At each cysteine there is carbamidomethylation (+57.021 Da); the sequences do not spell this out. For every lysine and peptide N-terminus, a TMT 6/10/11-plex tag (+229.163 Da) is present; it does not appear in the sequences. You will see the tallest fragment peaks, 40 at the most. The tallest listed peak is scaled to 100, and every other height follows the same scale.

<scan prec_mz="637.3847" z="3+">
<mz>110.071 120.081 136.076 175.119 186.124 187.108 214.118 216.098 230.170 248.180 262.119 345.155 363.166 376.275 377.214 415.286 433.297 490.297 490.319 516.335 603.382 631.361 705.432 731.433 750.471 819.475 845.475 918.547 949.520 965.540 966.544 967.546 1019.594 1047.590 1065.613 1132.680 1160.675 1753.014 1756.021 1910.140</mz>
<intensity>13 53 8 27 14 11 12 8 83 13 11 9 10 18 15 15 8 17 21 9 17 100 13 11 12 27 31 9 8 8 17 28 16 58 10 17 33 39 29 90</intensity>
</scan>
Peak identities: 376.28 (y1+), 433.30 (y2+), 490.32 (y3+), 750.47 (y5+), 918.55 (b4+), 1047.59 (b5+), 1160.68 (b6+), 415.29 (y2-H2O+), 731.43 (y9-NH3++), 1019.59 (a5+), 1132.68 (a6+), 1910.14 (precursor+), 262.12 (internal FGG), 120.08 (immonium F), 230.17 (tag ion)
Candidate: MAKEELLFGGK, secure, 99%
Calculated monoisotopic mass: 1909.1315 Da
Precursor mass error: +0.4 ppm
Cleavages seen: 6 of 10
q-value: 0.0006
Protein: Hexokinase-2 (HK2, P52789)
Species: Homo sapiens

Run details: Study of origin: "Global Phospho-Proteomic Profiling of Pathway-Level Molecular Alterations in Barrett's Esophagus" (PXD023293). Organism(s): Homo sapiens. Digestion enzyme: trypsin. Spectra from Q Exactive HF-X. Fragment m/z values are singly charged equivalents where a charge could be assigned, and as recorded otherwise.